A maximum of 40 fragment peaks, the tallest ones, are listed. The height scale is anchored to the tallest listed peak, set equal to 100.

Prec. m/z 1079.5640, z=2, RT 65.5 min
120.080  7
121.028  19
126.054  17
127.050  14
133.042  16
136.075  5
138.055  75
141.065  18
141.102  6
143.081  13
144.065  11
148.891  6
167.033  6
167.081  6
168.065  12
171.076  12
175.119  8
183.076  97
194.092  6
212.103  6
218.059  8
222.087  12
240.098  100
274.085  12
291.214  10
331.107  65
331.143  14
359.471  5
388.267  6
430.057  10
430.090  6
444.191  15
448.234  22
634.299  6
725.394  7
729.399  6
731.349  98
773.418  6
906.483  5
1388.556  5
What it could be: {"(+42.01)-AC(+57.02)GLVASNLNLK(+144.10)PGEC(+57.02)LR": "90%"}
PTMs: acetylation on the N-terminus, carbamidomethylation on C2, an iTRAQ 4-plex tag on K12 and carbamidomethylation on C16
Molecular formula: C88[13C]3H156N27[15N]O28S2
Monoisotopic mass: 2157.1156 Da
Mass error: -1.0 ppm
Matched intensity: 34%
Protein match: Galectin-1 (LGALS1, P09382)
Protein's organism: Homo sapiens
Precursor neutral mass: 2157.113 Da
Peak labels: 133.042 -> C(cam) immonium, 175.119 -> y1, 274.085 -> b2, 331.107 -> b3, 331.143 -> int(C(+57.02)GL), 444.191 -> b4, 448.234 -> y3, 634.299 -> y5, 729.399 -> y11++, 731.349 -> y6

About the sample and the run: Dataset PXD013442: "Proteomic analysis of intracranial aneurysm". The sample material stems from Homo sapiens. Proteolytic enzyme: trypsin. The instrument in this experiment was LTQ Orbitrap; ions were fragmented by HCD.